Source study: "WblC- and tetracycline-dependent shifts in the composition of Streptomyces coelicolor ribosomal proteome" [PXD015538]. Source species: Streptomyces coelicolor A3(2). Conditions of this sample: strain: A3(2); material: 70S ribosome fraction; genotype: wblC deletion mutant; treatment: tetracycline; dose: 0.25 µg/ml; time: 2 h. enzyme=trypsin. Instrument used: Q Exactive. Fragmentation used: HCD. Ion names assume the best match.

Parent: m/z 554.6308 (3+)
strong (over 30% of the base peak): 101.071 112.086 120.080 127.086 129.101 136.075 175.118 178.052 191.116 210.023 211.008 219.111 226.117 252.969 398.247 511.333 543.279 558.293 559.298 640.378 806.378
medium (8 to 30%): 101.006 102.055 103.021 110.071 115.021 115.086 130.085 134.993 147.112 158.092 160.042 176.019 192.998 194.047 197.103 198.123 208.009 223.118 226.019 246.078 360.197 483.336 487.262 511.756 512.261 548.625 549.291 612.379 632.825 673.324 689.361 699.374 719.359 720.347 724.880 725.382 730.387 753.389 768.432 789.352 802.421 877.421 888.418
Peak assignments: 175.118 [y1] | 360.197 [y3] | 511.756 [y9++] | 632.825 [y11++] | 689.361 [y12++] | 724.880 [y13++] | 398.247 [b3] | 511.333 [b4] | 640.378 [b5] | 768.432 [b6] | 158.092 [y1-NH3] | 719.359 [y6-NH3] | 806.378 [y7-NH3] | 877.421 [y8-NH3] | 191.116 [b3-NH3++] | 483.336 [a4] | 612.379 [a5] | 548.625 [precursor-H2O+++] | 101.071 [imm. Q] | 102.055 [imm. E] | 112.086 [imm. R-NH3] | 136.075 [imm. Y]
First choice: [+57.0215]-RAILEQASGYRGQR, probability 0.75